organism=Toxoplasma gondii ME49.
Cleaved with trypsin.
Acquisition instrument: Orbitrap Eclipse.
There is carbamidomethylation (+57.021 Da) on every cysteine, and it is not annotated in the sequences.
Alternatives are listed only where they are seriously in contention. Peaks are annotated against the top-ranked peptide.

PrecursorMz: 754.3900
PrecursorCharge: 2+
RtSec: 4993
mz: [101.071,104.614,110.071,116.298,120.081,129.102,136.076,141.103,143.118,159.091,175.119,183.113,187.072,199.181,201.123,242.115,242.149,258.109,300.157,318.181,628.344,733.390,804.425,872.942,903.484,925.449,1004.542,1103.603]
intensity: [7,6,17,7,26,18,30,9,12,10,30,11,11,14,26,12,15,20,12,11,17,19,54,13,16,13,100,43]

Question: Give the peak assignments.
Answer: 175.119 y(1) +R, 733.390 y(7), 804.425 y(8) +A, 903.484 y(9) +V, 1004.542 y(10) +T, 1103.603 y(11) +V, 187.072 b(2) +GE, 258.109 b(3) +A, 183.113 VT-H2O internal, 201.123 VT internal, 242.149 ALG internal, 300.157 VAE internal, 318.181 AFV internal, 120.081 immonium F

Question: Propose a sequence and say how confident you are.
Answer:
* GEAFVTVAEALGSTR (confidence 0.99)

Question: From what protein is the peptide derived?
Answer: Uncharacterized protein (TGME49_214140, S8EW31), residues 1306 to 1320.